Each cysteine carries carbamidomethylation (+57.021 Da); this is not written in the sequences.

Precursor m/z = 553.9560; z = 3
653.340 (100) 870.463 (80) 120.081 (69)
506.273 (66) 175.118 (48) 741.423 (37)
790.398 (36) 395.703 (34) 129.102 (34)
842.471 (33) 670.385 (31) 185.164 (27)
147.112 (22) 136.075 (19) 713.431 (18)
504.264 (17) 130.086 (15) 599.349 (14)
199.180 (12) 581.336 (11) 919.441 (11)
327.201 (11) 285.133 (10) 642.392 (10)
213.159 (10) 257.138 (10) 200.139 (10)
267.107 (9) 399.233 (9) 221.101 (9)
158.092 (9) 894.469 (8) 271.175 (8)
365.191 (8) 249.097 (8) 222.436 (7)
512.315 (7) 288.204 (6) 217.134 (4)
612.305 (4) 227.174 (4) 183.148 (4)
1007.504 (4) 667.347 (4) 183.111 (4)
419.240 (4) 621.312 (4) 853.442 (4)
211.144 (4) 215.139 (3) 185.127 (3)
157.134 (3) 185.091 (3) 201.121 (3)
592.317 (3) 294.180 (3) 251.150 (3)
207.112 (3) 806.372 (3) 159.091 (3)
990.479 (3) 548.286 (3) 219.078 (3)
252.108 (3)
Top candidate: REIISAAEHFSMIR (fair) / REILSAAEHFSMIR (speculative)
Mass alone cannot separate the I and L versions.
Observed mass: 1658.846 Da
Peak identities for the first candidate:
653.34  y5
870.46  b8
120.08  imm. F
506.27  y4
175.12  y1
741.42  b7
790.40  y6
395.70  y6^2+
842.47  a8
670.39  b6
713.43  a7
504.26  b9^2+
599.35  b5
199.18  int. II-CO
581.34  b5-H2O
919.44  y7
285.13  int. HF
642.39  a6
257.14  int. HF-CO
267.11  int. EH
399.23  b3
158.09  y1-NH3
271.18  y2-NH3
249.10  int. EH-H2O
512.32  b4
288.20  y2
612.31  b11-H2O^2+
227.17  int. II
183.11  int. IS-H2O
419.24  y3
621.31  b11^2+
853.44  b8-NH3
201.12  int. IS
990.48  y8
548.29  p-NH3^3+
219.08  int. SM

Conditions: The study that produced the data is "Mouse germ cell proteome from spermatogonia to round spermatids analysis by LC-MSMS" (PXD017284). The sample originates from Mus musculus. Sample details: material: male germ cells; fraction: fraction 4. Enzyme used for proteolysis: trypsin. The peptide ions were fragmented by HCD; the mass spectrometer was Q Exactive HF.